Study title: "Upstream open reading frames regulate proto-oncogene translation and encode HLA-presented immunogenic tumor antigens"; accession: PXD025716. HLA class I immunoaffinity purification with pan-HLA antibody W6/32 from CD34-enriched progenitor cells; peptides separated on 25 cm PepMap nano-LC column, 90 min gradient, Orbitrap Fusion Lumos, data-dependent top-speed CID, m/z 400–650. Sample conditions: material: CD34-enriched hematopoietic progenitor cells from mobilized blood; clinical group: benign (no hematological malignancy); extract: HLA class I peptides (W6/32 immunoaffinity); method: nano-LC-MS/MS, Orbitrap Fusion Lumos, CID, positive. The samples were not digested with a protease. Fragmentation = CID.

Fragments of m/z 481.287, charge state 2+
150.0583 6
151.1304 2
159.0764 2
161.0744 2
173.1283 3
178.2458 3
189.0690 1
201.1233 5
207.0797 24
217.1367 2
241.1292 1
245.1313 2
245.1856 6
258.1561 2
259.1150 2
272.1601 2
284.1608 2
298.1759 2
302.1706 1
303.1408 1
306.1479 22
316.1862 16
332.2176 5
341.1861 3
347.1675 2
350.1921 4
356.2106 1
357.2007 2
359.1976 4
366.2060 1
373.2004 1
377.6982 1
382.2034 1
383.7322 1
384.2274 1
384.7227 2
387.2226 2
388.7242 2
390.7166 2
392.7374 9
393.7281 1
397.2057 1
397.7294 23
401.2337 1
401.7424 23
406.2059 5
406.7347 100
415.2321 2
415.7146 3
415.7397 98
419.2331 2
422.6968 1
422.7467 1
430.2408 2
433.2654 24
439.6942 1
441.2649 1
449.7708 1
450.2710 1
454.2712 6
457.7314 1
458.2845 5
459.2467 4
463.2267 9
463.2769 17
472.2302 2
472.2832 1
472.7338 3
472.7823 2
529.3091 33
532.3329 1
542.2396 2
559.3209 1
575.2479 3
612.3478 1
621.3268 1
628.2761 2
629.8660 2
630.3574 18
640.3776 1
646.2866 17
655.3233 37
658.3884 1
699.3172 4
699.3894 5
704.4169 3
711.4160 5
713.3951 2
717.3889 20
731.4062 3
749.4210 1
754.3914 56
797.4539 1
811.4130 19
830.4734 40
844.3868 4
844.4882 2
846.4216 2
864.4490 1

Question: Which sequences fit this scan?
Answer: TRTAVTSLL
Conf.: high
Close rivals: nothing close

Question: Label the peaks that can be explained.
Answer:
245.19,y2
332.22,y3
433.27,y4
532.33,y5
704.42,y7
258.16,b2
430.24,b4
529.31,b5
630.36,b6
717.39,b7
830.47,b8
415.74,b8++
241.13,b2-NH3
612.35,b6-H2O
350.19,b7-H2O++
406.73,b8-H2O++
472.28,p-H2O++
173.13,internal VT-CO
201.12,internal VT
272.16,internal TAV
284.16,internal TSL-H2O
302.17,internal TSL
Probably co-isolated: THMTAIVGM, charge 2, m/z 480.74; its peaks: y1 150.06, y2 207.08, y3 306.15, y4 419.23, b5 542.24, b6 655.32, b7 754.39, b8 811.41